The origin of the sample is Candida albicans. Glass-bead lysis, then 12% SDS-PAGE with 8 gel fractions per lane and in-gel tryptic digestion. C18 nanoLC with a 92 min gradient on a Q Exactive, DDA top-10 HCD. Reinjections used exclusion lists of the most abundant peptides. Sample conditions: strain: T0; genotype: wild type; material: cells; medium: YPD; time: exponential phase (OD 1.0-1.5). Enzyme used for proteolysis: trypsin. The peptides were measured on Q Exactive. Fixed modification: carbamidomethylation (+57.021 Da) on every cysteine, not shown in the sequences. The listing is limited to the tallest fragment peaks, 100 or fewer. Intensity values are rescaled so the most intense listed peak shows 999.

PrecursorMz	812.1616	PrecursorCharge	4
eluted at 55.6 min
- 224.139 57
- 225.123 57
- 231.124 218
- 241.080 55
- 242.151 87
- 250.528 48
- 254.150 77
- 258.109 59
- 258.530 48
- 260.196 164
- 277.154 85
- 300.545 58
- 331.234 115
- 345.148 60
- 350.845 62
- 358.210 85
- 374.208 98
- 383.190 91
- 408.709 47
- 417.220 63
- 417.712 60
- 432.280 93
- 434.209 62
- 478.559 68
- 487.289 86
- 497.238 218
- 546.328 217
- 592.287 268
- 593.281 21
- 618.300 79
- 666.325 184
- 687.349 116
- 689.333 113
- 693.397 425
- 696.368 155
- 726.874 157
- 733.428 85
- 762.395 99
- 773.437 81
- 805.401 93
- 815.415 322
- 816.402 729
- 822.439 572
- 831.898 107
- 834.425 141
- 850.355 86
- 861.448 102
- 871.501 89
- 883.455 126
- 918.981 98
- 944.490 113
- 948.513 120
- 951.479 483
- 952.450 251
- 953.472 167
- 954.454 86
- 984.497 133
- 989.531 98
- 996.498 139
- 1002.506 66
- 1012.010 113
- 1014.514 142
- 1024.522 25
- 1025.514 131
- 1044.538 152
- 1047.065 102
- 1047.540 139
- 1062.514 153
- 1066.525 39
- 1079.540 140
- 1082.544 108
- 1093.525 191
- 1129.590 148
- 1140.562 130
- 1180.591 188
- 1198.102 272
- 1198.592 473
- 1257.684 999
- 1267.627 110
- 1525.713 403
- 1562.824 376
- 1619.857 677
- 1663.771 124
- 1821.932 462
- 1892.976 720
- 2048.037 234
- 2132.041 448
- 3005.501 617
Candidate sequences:
1. QIGTDAKHPLYLVFHGGSGSTQEEFNTAIK: 90%
Molecular formula: C145H221N39O46
Theoretical neutral mass: 3244.6153 Da
Mass error: +0.6 ppm
Share of listed intensity explained: 33%
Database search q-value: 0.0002
Protein: Fructose-bisphosphate aldolase (FBA1, Q9URB4)
Protein positions: 251-280
Residues whose order the peaks leave open: Q1-I2, G3-H8, P9-F14, G16-G19, I29-K30
Annotation: 224.139 -> b2-H2O; 225.123 -> b2-NH3; 242.151 -> b2; 260.196 -> y2; 331.234 -> y3; 374.208 -> internal PLY; 383.190 -> b4-NH3; 417.220 -> b8-H2O++; 417.712 -> b8-NH3++; 432.280 -> y4; 497.238 -> b5-H2O; 546.328 -> y5; 693.397 -> y6; 696.368 -> b7-H2O; 733.428 -> internal PLYLVF; 805.401 -> y7-NH3; 822.439 -> y7; 831.898 -> y16++; 834.425 -> b8-NH3; 951.479 -> y8; 1002.506 -> y19-H2O++; 1024.522 -> b20-H2O++; 1044.538 -> b10-NH3; 1062.514 -> y9-NH3; 1079.540 -> y9; 1082.544 -> p+++; 1140.562 -> y21-H2O++; 1180.591 -> y10; 1198.102 -> y22++; 1267.627 -> y11; 1525.713 -> y15; 2048.037 -> b20-H2O